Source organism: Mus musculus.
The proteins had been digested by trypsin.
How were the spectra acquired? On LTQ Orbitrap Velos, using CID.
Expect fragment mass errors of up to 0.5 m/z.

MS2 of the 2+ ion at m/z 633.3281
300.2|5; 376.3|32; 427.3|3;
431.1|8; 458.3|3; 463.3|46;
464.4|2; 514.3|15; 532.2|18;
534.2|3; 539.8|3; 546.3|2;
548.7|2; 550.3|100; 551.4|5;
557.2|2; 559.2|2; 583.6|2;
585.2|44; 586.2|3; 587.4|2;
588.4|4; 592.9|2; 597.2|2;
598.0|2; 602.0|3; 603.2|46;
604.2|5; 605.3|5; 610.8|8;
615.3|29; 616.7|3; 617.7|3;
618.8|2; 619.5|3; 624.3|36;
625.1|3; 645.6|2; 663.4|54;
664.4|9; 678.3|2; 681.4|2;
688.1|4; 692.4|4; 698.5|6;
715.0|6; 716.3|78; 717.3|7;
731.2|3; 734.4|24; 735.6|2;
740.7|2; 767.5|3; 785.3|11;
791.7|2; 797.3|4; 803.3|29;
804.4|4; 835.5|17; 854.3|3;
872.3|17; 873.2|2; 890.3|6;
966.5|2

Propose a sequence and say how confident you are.
C(nem)AMTALSSK(tmt) (confidence 0.99)

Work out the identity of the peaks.
mz,ion
300.2,b2
376.3,y1
431.1,b3
463.3,y2
464.4,y2 M+1
514.3,b4-H2O
532.2,b4
550.3,y3
551.4,y3 M+1
585.2,b5-H2O
586.2,b5-H2O M+1
603.2,b5
604.2,b5 M+1
624.3,precursor-H2O^2
663.4,y4
664.4,y4 M+1
716.3,b6
717.3,b6 M+1
734.4,y5
735.6,y5 M+1
785.3,b7-H2O
803.3,b7
804.4,b7 M+1
835.5,y6
872.3,b8-H2O
873.2,b8-H2O M+1
890.3,b8
966.5,y7

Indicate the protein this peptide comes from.
T-complex protein 1 subunit eta (Cct7, P80313), residues 158 to 166.